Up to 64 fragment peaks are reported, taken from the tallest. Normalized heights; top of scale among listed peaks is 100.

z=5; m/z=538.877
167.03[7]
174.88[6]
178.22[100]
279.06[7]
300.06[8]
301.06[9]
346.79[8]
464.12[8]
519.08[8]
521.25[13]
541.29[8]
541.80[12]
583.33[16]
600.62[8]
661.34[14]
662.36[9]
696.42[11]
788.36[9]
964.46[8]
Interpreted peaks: 541.29 [y9^2+]; 583.33 [y4]; 662.36 [y11^2+]; 696.42 [y5]
Sequence: STGEAFVQFASK[GG]EIAENALGK[GG]HK [unlikely, 30%]
Measured neutral mass: 2689.349 Da

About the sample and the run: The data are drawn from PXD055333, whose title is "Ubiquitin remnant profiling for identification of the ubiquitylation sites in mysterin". Sample organism: Homo sapiens. Experimental condition: strain: HEK293T; material: cells; genotype: mysterin RZ finger mutant (H4509A) overexpression; extract: K-ε-GG ubiquitin remnant peptide enrichment. The digestion used trypsin. Fragmentation: HCD; instrument: Orbitrap Fusion Lumos.